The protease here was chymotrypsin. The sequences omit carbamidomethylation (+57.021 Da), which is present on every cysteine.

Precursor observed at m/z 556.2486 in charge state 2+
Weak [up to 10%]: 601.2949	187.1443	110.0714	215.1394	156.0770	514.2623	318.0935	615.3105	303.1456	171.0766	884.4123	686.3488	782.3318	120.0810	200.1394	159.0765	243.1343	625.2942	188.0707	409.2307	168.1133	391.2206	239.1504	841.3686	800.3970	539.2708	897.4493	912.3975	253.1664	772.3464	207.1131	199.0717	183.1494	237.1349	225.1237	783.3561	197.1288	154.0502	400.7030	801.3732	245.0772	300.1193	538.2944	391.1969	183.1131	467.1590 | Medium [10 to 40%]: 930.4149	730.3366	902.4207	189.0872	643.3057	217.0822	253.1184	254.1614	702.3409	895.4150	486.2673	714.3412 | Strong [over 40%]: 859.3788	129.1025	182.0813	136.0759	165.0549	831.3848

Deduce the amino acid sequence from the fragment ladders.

The precursor sits at m/z 556.2486 with charge 2+, so the neutral mass is 1110.483 Da.

From the C-terminus, the y series, with water plus one proton (19.018) as its origin:
y1 182.0813: +163.0635 = Y
y2 253.1184: +71.0371 = A
y? 782.3318: +529.2134 = a gap (residues unknown)
y? 895.4150: +113.0832 = L/I
From the last y ion up to MH+: 216.07 = possibly D + T, or E + S

We read the b series from the N-terminus, starting from a proton (1.007):
b2 217.0822: +216.0749 = possibly D + T, or E + S
b4 486.2673: +269.1851 = possibly L/I + R
b5 601.2949: +115.0276 = D
b6 730.3366: +129.0417 = E
b7 859.3788: +129.0422 = E
b8 930.4149: +71.0361 = A
(MH+ - H2O) less the final b ion: 163.06 = Y

The complement of y 782.3318 lies 156.10 from b 486.2673: R

What the steps support is {216.0749}LRDEEAY; they leave the rest open. I and L are not distinguished.

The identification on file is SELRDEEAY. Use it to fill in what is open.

SE weighs 216.075, for the gap of 216.0749.
Calculated mass 1110.483 Da; observed 1110.483 Da.

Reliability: firm, 99%
Identified fragments: y1 at 182.0813, y2 at 253.1184, y6 at 782.3318, y7 at 895.4150, b2 at 217.0822, b4 at 486.2673, b5 at 601.2949, b6 at 730.3366, b7 at 859.3788, b8 at 930.4149, b2-H2O at 199.0717, b7-H2O at 841.3686, b8-H2O at 912.3975, a2 at 189.0872, a6 at 702.3409, a7 at 831.3848, a8 at 902.4207, internal-EL-CO at 215.1394, internal-EL-H2O at 225.1237, internal-EL at 243.1343, internal-DE at 245.0772, internal-ELRD at 514.2623, Y immonium at 136.0759